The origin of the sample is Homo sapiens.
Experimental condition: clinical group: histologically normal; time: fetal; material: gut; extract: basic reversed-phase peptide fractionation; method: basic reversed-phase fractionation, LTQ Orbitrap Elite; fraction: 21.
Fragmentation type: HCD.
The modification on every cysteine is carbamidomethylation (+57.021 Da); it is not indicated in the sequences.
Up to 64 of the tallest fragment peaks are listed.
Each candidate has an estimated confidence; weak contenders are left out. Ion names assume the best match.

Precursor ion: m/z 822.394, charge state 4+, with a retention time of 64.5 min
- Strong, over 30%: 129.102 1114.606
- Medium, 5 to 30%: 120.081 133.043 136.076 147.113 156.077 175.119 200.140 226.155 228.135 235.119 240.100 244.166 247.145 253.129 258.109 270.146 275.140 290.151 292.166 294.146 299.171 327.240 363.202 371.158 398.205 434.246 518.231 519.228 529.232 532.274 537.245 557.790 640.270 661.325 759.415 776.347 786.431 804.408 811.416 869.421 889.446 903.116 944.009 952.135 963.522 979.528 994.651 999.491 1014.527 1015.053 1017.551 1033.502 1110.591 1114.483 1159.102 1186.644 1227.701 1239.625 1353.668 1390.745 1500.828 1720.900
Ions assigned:
  532.27 y4
  661.33 y5
  776.35 y6
  557.79 y9²⁺
  1014.53 y18²⁺
  292.17 b2
  363.20 b3
  434.25 b4
  275.14 b2-NH3
  258.11 internal AAD
  290.15 internal AAF
  120.08 immonium F
  133.04 immonium C(cam)
  136.08 immonium Y
Interpretation: YKAAFTECCQAADKAACLLPKLDELRDE - probable
Calculated monoisotopic mass: 3285.5468 Da; Matched intensity: 25%; Source protein: Albumin (ALB, P02768); Location: 185-212; Species: Homo sapiens; Neutral mass: 3285.547 Da; Order taken from the database: Y1-K2, F5-Q10, A11-L19, P20-L22, L25-E28